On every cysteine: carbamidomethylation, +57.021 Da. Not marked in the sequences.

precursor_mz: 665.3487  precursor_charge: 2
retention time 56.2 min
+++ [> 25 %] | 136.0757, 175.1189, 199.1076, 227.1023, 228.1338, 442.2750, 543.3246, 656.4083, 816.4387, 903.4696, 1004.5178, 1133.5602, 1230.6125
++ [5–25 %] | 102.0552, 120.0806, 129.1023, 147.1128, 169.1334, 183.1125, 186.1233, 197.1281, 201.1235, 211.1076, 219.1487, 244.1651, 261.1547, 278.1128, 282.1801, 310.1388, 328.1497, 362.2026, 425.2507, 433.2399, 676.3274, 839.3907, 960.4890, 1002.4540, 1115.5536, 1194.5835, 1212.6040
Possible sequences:
1) VPETSCITPAVR 90%
Modified residues: only the fixed ones; Elemental formula: C56H96N16O19S; Theoretical neutral mass: 1328.6758 Da; Mass error: +5.3 ppm; Intensity explained: 66%; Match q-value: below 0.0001; Protein: Conserved plasma membrane protein (A0A5K4F9X3); Protein positions: 94-105; Species: Schistosoma mansoni; Precursor neutral mass: 1328.683 Da; Order taken from the database: P9-V11
Assigned peaks: 1004.5178 y9; 903.4696 y8; 1133.5602 y10; 227.1023 int PE; 816.4387 y7; 199.1076 int TP; 442.2750 y4; 1230.6125 y11; 543.3246 y5; 175.1189 y1; 656.4083 y6; 1212.6040 y11-H2O; 328.1497 int PET; 169.1334 a2; 197.1281 b2; 425.2507 y4-NH3; 1115.5536 y10-H2O; 102.0552 imm. E; 310.1388 int PET-H2O

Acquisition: Derived from Schistosoma mansoni. Recorded for this sample: material: male posterior third (back end); time: adult, 45 days after mouse infection; sex: male. Peptides were generated by digestion with trypsin.